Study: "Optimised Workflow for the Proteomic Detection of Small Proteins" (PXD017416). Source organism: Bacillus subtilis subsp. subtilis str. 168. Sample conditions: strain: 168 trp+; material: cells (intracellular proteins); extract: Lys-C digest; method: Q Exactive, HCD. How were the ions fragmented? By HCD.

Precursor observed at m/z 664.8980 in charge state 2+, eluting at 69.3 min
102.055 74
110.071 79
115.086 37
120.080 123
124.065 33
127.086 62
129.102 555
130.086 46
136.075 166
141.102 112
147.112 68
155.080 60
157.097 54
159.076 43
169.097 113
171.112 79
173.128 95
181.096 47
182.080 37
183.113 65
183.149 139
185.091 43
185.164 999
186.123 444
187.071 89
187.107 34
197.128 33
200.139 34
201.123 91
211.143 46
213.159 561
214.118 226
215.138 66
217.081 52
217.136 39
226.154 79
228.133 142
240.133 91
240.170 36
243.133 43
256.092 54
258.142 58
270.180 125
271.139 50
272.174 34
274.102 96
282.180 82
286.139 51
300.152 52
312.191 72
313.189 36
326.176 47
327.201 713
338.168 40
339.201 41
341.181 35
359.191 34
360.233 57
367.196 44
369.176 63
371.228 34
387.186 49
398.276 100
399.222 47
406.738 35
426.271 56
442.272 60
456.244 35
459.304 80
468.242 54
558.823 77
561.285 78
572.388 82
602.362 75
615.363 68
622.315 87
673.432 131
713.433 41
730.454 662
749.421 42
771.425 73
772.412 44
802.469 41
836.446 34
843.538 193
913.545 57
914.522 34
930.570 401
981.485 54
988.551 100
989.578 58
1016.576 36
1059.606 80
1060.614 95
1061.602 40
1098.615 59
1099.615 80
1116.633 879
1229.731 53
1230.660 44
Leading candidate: VIGESIGTIVRGK
Confidence in the match: 99%
Mods: none | Calculated mass: 1327.7823 Da | Error: -0.7 ppm | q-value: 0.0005 | Species: Bacillus subtilis | Measured neutral mass: 1327.781 Da | Cleavage: one end was not made by the enzyme
Labelled peaks:
- 147.112: y1
- 360.233: y3
- 459.304: y4
- 572.388: y5
- 673.432: y6
- 730.454: y7
- 843.538: y8
- 930.570: y9
- 1059.606: y10
- 1116.633: y11
- 558.823: y11^2
- 615.363: y12^2
- 213.159: b2
- 270.180: b3
- 399.222: b4
- 129.102: y1-H2O
- 130.086: y1-NH3
- 186.123: y2-H2O
- 187.107: y2-NH3
- 442.272: y4-NH3
- 713.433: y7-NH3
- 913.545: y9-NH3
- 1098.615: y11-H2O
- 1099.615: y11-NH3
- 468.242: b5-H2O
- 185.164: a2
- 371.228: a4
- 159.076: internal-GT
- 171.112: internal-IG
- 173.128: internal-SI-CO
- 183.113: internal-SI-H2O
- 187.071: internal-GE
- 197.128: internal-TI-H2O
- 201.123: internal-SI
- 215.138: internal-TI
- 217.081: internal-ES
- 240.133: internal-SIG-H2O
- 256.092: internal-GES-H2O
- 258.142: internal-SIG
- 274.102: internal-GES
- 300.152: internal-IGE
- 359.191: internal-SIGT
- 387.186: internal-IGES
- 102.055: Imm-E
- 1060.614: y10 M+1